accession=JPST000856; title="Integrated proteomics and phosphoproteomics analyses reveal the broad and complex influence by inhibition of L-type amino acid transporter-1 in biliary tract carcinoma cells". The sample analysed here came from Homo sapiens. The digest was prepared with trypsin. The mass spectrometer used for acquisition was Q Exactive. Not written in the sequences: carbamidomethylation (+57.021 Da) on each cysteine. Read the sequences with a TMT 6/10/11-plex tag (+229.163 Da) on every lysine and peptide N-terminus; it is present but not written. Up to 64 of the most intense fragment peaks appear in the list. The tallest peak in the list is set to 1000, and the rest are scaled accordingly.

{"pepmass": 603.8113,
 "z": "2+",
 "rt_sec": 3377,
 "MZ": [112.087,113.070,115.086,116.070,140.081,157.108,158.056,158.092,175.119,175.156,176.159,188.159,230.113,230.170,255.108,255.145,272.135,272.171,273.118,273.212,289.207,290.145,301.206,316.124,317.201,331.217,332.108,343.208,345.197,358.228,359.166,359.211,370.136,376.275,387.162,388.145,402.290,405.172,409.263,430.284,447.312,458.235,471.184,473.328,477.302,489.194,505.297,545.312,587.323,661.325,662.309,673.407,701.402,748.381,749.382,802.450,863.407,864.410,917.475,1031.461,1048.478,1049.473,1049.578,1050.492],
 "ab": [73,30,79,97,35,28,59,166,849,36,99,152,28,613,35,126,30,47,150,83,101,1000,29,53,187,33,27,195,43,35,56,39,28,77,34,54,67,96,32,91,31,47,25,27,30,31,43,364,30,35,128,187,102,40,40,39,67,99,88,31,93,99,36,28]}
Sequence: SLDGVTN(deam)DR - very strong, 99%
Mods: deamidation on N7 | Theoretical neutral mass: 1205.6091 Da | Matched intensity: 66% | Bonds covered: 7 of 8 | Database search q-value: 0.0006 | Protein: 7-dehydrocholesterol reductase (DHCR7, Q9UBM7) | Precursor neutral mass: 1205.608 Da | Stretches of unproven order: G4-V5
Interpreted peaks: 112.087: immonium R-NH3; 157.108: y1-H2O; 158.092: y1-NH3; 175.119: y1; 230.170: whole tag; 272.135: y2-H2O; 273.118: y2-NH3; 289.207: a1; 290.145: y2; 317.201: b1; 332.108: internal TN(deam)D; 387.162: y3-H2O; 388.145: y3-NH3; 402.290: a2; 405.172: y3; 430.284: b2; 489.194: y4-NH3; 545.312: b3; 662.309: y6; 673.407: a5; 701.402: b5; 802.450: b6; 917.475: b7